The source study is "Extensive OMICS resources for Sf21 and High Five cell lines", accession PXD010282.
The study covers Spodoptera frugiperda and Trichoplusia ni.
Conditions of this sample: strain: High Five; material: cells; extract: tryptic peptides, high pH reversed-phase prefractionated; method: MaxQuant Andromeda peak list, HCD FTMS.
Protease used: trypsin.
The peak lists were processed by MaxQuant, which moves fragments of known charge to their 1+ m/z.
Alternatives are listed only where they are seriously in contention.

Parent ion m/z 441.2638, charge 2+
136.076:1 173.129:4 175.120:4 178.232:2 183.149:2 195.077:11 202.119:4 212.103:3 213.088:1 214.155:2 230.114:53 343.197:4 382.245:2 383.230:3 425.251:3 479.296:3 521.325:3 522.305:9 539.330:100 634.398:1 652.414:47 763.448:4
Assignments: y1+ +R = 175.120; y5+ = 539.330; y6+ +L = 652.414; b2+ +TQ = 230.114; b3+ +L = 343.197; y4-NH3+ = 425.251; y5-NH3+ = 522.305; y7-NH3+ = 763.448; b2-H2O+ = 212.103; b2-NH3+ = 213.088; a2+ = 202.119
Sequences that fit:
1. TQLPPGLR [90%]
Modifications: none
Calculated mass: 880.5131 Da
Precursor mass error: -0.0 ppm
Backbone bonds with an ion: 3 of 7
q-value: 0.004
Precursor neutral mass: 880.513 Da